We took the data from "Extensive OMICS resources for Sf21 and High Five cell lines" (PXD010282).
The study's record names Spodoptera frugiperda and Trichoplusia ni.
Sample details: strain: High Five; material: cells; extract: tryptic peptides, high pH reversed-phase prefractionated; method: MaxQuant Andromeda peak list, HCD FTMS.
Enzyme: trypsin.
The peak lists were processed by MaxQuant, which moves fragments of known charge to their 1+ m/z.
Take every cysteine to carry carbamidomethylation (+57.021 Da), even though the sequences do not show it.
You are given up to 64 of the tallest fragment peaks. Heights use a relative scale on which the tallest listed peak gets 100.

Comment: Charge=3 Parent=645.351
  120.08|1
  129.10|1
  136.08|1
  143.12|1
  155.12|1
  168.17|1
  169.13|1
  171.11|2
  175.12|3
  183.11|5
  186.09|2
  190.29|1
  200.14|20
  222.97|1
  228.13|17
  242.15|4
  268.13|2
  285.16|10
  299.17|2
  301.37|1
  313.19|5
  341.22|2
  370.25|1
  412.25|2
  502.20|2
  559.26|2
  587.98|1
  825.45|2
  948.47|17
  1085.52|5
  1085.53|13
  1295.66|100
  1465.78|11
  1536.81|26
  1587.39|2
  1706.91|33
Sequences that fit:
#1 NLGLAAVPLHGQMSQNKR, probability 0.90
Modifications: none; Matched intensity: 86%; Backbone bonds with an ion: 8 of 17; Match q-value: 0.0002; Order taken from the database: N1-L2, A6-V7, P8-L9, G11-K17
Interpreted peaks: [(1295.66, "y11"), (1706.91, "y16"), (1536.81, "y14"), (200.14, "a2"), (228.13, "b2"), (948.47, "y8"), (1465.78, "y13"), (285.16, "b3"), (1085.52, "y9"), (313.19, "int(GLAA)"), (242.15, "int(GLA)"), (175.12, "y1"), (268.13, "b3-NH3"), (186.09, "int(GQ)"), (825.45, "y15(2+)"), (171.11, "int(LG)"), (143.12, "int(LG-CO)")]